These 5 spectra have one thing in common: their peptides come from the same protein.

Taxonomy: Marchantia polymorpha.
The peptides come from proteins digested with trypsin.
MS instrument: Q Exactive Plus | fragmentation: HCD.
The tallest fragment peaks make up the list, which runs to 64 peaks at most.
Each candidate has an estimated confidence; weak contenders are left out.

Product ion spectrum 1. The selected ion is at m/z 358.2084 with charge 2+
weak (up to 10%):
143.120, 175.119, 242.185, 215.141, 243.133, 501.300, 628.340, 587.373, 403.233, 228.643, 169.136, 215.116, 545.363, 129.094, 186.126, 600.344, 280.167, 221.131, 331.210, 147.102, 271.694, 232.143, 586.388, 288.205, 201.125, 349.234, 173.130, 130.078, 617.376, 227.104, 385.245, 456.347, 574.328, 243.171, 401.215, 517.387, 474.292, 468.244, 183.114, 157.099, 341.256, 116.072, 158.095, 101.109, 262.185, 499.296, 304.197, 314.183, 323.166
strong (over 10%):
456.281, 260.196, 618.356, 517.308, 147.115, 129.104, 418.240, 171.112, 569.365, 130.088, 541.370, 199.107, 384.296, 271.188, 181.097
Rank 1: PTVSVGR, probability 0.99
Annotated peaks: y1-NH3 = 158.095; a2 = 171.112; y1 = 175.119; b2-H2O = 181.097; b2 = 199.107; y2-NH3 = 215.116; y2 = 232.143; b3-H2O = 280.167; y3-NH3 = 314.183; y3 = 331.210; y4-NH3 = 401.215; y4 = 418.240; y5-H2O = 499.296; y5 = 517.308; y6-H2O = 600.344; y6 = 618.356

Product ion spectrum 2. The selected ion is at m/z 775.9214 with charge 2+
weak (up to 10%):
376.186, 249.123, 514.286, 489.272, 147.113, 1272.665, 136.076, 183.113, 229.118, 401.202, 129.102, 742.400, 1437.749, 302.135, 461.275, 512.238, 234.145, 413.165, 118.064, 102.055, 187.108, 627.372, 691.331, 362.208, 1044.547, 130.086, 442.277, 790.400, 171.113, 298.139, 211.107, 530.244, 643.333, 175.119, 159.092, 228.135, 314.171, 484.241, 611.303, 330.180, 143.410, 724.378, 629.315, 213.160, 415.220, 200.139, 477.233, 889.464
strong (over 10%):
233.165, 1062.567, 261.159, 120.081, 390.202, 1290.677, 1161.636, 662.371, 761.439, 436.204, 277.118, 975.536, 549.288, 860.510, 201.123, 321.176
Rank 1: LFEVSDVVLLDSSK, probability 0.99
Annotated peaks: immonium E = 102.055; immonium F = 120.081; y1-H2O = 129.102; y1-NH3 = 130.086; y1 = 147.113; internal-VS = 187.108; internal-EV-CO = 201.123; internal-EV-H2O = 211.107; internal-VL = 213.160; internal-EV = 229.118; a2 = 233.165; y2 = 234.145; internal-FE-CO = 249.123; b2 = 261.159; internal-FE = 277.118; internal-VSD = 302.135; internal-DVV = 314.171; y3 = 321.176; a3 = 362.208; internal-FEV = 376.186; b3 = 390.202; internal-VSDV = 401.202; y4 = 436.204; a4 = 461.275; b4 = 489.272; y5 = 549.288; y6 = 662.371; b6 = 691.331; y7 = 761.439; b7 = 790.400; y8 = 860.510; b8 = 889.464; y9 = 975.536; y10-H2O = 1044.547; y10 = 1062.567; y11 = 1161.636; y12-H2O = 1272.665; y12 = 1290.677; y13 = 1437.749

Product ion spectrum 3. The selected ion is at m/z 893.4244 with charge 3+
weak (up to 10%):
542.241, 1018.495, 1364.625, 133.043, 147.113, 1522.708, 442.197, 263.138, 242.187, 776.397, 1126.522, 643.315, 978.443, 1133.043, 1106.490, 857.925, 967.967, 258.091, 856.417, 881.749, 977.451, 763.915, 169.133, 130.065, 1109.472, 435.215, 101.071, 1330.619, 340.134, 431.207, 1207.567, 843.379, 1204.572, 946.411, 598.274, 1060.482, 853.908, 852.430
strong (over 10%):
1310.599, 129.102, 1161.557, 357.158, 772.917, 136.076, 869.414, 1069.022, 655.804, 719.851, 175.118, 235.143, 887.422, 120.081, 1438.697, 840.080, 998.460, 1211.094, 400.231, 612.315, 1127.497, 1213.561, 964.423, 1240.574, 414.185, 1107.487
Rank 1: C[+57.0215]PVGQTTGYYIKPSQEPEYFTGR, probability 0.99
Annotated peaks: immonium Q = 101.071; immonium F = 120.081; a1 = 133.043; immonium Y = 136.076; y1 = 175.118; internal-IK = 242.187; b2 = 258.091; b3 = 357.158; b4 = 414.185; y7^2+ = 435.215; internal-PSQE = 442.197; b5 = 542.241; y10-H2O^2+ = 598.274; y5 = 643.315; y11^2+ = 655.804; y12^2+ = 719.851; y13^2+ = 776.397; y22^3+ = 840.080; y14^2+ = 857.925; y7 = 869.414; prec-H2O^3+ = 887.422; b9-H2O = 946.411; b9 = 964.423; y16^2+ = 967.967; y8 = 998.460; b18^2+ = 1018.495; y18-NH3^2+ = 1060.482; y18^2+ = 1069.022; b10-H2O = 1109.472; y9 = 1126.522; b10 = 1127.497; y19^2+ = 1133.043; y20^2+ = 1161.557; y21^2+ = 1211.094; y10 = 1213.561; b11 = 1240.574; y11 = 1310.599; y12 = 1438.697

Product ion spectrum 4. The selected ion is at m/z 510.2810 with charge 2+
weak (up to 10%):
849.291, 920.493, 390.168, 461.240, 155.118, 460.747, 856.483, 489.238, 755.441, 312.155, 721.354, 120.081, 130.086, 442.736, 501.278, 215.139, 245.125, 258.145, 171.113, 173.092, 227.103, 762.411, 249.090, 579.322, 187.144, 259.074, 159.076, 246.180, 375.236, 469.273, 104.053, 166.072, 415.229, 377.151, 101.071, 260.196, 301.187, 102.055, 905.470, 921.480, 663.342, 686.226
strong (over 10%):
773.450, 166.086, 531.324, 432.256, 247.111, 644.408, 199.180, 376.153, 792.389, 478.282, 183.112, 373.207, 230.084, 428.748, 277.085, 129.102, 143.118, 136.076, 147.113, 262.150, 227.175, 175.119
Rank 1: VM[+15.9949]EIVGISR, probability 0.99
Annotated peaks: immonium E = 102.055; immonium M = 104.053; internal-GI-CO = 143.118; internal-GI = 171.113; y1 = 175.119; b2-CH4SO = 183.112; y2-NH3 = 245.125; b2 = 247.111; internal-M[+15.9949]E-CO = 249.090; internal-GIS = 258.145; internal-M[+15.9949]E-H2O = 259.074; y2 = 262.150; internal-M[+15.9949]E = 277.085; b3-CH4SO = 312.155; y3 = 375.236; b3 = 376.153; internal-M[+15.9949]EI = 390.168; y4-NH3 = 415.229; y8-CH4SO^2+ = 428.748; y4 = 432.256; y8^2+ = 460.747; a4 = 461.240; prec-CH4SO^2+ = 478.282; b4 = 489.238; prec-H2O^2+ = 501.278; y5 = 531.324; y6 = 644.408; y7-H2O = 755.441; y7 = 773.450; y8-CH4SO = 856.483; y8 = 920.493

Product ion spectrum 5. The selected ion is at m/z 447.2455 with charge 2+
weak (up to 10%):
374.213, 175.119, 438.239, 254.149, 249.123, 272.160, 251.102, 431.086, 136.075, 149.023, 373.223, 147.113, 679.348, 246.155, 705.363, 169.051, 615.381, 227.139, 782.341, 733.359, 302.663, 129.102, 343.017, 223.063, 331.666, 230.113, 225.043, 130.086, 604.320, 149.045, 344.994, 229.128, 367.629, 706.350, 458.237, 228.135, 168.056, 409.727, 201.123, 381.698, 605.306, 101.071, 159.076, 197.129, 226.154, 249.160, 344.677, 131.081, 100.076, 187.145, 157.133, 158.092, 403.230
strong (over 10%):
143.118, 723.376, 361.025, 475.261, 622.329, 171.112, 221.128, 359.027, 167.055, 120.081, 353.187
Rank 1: GITFTQAR, probability 0.99
Annotated peaks: immonium Q = 101.071; immonium F = 120.081; a2 = 143.118; y1-NH3 = 158.092; b2 = 171.112; y1 = 175.119; internal-TF-CO = 221.128; y2-NH3 = 229.128; internal-TQ = 230.113; y2 = 246.155; internal-TF = 249.123; b3-H2O = 254.149; b3 = 272.160; y5-H2O^2+ = 302.663; y6-H2O^2+ = 353.187; y3 = 374.213; y7-H2O^2+ = 409.727; prec-H2O^2+ = 438.239; y4-NH3 = 458.237; y4 = 475.261; y5-H2O = 604.320; y5-NH3 = 605.306; y5 = 622.329; y6-H2O = 705.363; y6-NH3 = 706.350; y6 = 723.376

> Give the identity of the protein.
phenylalanine--tRNA ligase (AXG93_3340s1210, A0A176VSH9).

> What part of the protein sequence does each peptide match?
PTVSVGR (49-55), GITFTQAR (178-185), LFEVSDVVLLDSSK (535-548), VMEIVGISR (579-587), CPVGQTTGYYIKPSQEPEYFTGR (588-610).

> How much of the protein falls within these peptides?
The covered part amounts to 61 of 652 residues (9%).